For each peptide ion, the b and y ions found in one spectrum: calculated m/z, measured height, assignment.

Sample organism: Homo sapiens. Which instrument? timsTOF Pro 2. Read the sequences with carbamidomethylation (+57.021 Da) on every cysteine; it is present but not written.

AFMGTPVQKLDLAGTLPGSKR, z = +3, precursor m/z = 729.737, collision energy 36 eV
1) 219.113,30 <b2>
2) 272.664,36 <y5^2>
3) 350.153,7 <b3>
4) 408.240,36 <y8^2>
5) 443.759,28 <y9^2>
6) 447.267,38 <y4>
7) 508.222,7 <b5>
8) 544.320,100 <y5>
9) 594.808,19 <b11^2>
10) 657.404,14 <y6>
11) 686.868,18 <b13^2>
12) 742.433,29 <y14^2>
13) 758.452,48 <y7>
14) 815.473,31 <y8>
15) 840.494,17 <y16^2>
16) 886.510,8 <y9>
17) 891.018,30 <y17^2>
18) 919.528,23 <y18^2>
19) 985.049,7 <y19^2>
20) 999.595,19 <y10>
21) 1114.621,36 <y11>
22) 1188.608,7 <b11>
23) 1227.706,18 <y12>
24) 1301.692,19 <b12>
25) 1355.801,8 <y13>

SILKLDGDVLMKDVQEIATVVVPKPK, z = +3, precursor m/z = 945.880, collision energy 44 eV
1) 244.166,22 <y2>
2) 314.207,26 <b3>
3) 469.313,100 <y4>
4) 471.269,66 <b9^2>
5) 526.347,59 <y10^2>
6) 555.386,38 <b5>
7) 568.382,39 <y5>
8) 590.869,9 <y11^2>
9) 667.450,9 <y6>
10) 670.413,11 <b6>
11) 714.892,38 <b13^2>
12) 764.426,22 <b14^2>
13) 842.462,9 <b8>
14) 867.566,21 <y8>
15) 938.603,11 <y9>
16) 941.530,11 <b9>
17) 949.519,9 <b17^2>
18) 1051.687,25 <y10>
19) 1054.614,28 <b10>
20) 1083.614,9 <y20^2>
21) 1085.095,31 <b20^2>
22) 1141.127,44 <y21^2>
23) 1180.730,45 <y11>
24) 1185.655,37 <b11>
25) 1197.669,30 <y22^2>
26) 1308.789,10 <y12>
27) 1313.750,11 <b12>
28) 1428.777,10 <b13>
29) 1650.979,9 <y15>

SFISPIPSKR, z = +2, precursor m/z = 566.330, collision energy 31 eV
1) 235.108,25 <b2>
2) 348.192,33 <b3>
3) 487.299,73 <y4>
4) 600.383,36 <y5>
5) 697.436,100 <y6>
6) 784.468,36 <y7>
7) 897.552,42 <y8>

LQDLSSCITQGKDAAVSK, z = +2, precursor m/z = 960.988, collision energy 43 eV
1) 234.145,55 <y2>
2) 242.150,70 <b2>
3) 333.213,26 <y3>
4) 357.177,96 <b3>
5) 404.250,89 <y4>
6) 470.261,23 <b4>
7) 475.287,53 <y5>
8) 557.293,43 <b5>
9) 590.314,23 <y6>
10) 718.409,23 <y7>
11) 775.431,100 <y8>
12) 903.489,81 <y9>
13) 917.440,47 <b8>
14) 1004.537,26 <y10>
15) 1117.621,21 <y11>
16) 1203.567,47 <b11>
17) 1277.652,47 <y12>
18) 1364.684,74 <y13>
19) 1446.689,53 <b13>
20) 1451.716,70 <y14>
21) 1588.764,81 <b15>
22) 1687.832,53 <b16>

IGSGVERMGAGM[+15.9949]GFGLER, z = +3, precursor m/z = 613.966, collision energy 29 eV
1) 315.166,21 <b4>
2) 413.200,35 <y7^2>
3) 417.246,23 <y3>
4) 474.267,100 <y4>
5) 571.260,9 <y11^2>
6) 621.336,22 <y5>
7) 649.311,44 <y12^2>
8) 678.357,33 <y6>
9) 713.832,11 <y13^2>
10) 763.366,10 <y14^2>
11) 791.877,20 <y15^2>
12) 835.393,32 <y16^2>
13) 863.904,73 <y17^2>
14) 887.440,9 <b9>
15) 953.451,20 <y9>

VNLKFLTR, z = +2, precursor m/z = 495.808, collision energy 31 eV
1) 389.251,100 <y3>
2) 536.319,73 <y4>
3) 602.366,35 <b5>
4) 664.414,67 <y5>
5) 777.498,85 <y6>
6) 891.541,39 <y7>

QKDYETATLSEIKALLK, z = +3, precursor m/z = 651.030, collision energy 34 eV
1) 444.318,70 <y4>
2) 558.355,62 <y10^2>
3) 572.413,91 <y5>
4) 685.497,100 <y6>
5) 708.919,74 <y13^2>
6) 847.964,82 <y15^2>
7) 901.572,71 <y8>
8) 1115.703,52 <y10>

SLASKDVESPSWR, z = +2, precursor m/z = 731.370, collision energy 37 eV
1) 201.123,64 <b2>
2) 272.160,83 <b3>
3) 359.193,94 <b4>
4) 361.198,19 <y2>
5) 448.230,65 <y3>
6) 487.287,32 <b5>
7) 545.283,75 <y4>
8) 602.314,65 <b6>
9) 632.315,62 <y5>
10) 701.383,58 <b7>
11) 761.358,68 <y6>
12) 830.425,30 <b8>
13) 860.426,84 <y7>
14) 917.457,14 <b9>
15) 975.453,100 <y8>
16) 1101.542,16 <b11>
17) 1103.548,93 <y9>
18) 1190.580,54 <y10>
19) 1261.617,14 <y11>

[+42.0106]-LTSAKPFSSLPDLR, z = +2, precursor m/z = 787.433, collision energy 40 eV
1) 288.203,24 <y2>
2) 344.182,49 <b3>
3) 415.219,44 <b4>
4) 787.431,100 <y7>
5) 787.435,65 <b7>
6) 1031.552,12 <y9>
7) 1159.647,40 <y10>
8) 1230.684,44 <y11>

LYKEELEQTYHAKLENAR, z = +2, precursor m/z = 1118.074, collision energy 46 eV
1) 360.199,59 <y3>
2) 602.326,100 <y5>
3) 730.421,20 <y6>
4) 905.461,96 <b7>
5) 938.517,18 <y8>
6) 1134.568,77 <b9>
7) 1202.628,39 <y10>
8) 1330.686,80 <y11>
9) 1434.690,18 <b11>

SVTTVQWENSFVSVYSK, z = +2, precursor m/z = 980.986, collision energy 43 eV
1) 288.155,31 <b3>
2) 389.203,23 <b4>
3) 397.208,100 <y3>
4) 488.271,30 <b5>
5) 496.277,48 <y4>
6) 583.309,53 <y5>
7) 616.330,26 <b6>
8) 682.377,87 <y6>
9) 802.409,29 <b7>
10) 829.445,55 <y7>
11) 916.477,39 <y8>
12) 931.452,14 <b8>
13) 1030.520,49 <y9>
14) 1132.527,11 <b10>
15) 1159.563,13 <y10>
16) 1279.595,14 <b11>
17) 1345.642,11 <y11>
18) 1465.696,11 <b13>
19) 1473.701,25 <y12>

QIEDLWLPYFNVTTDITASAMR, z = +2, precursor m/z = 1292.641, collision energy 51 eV
1) 464.229,91 <y4>
2) 486.219,82 <b4>
3) 599.304,55 <b5>
4) 785.383,100 <b6>
5) 864.424,50 <y8>
6) 898.467,61 <b7>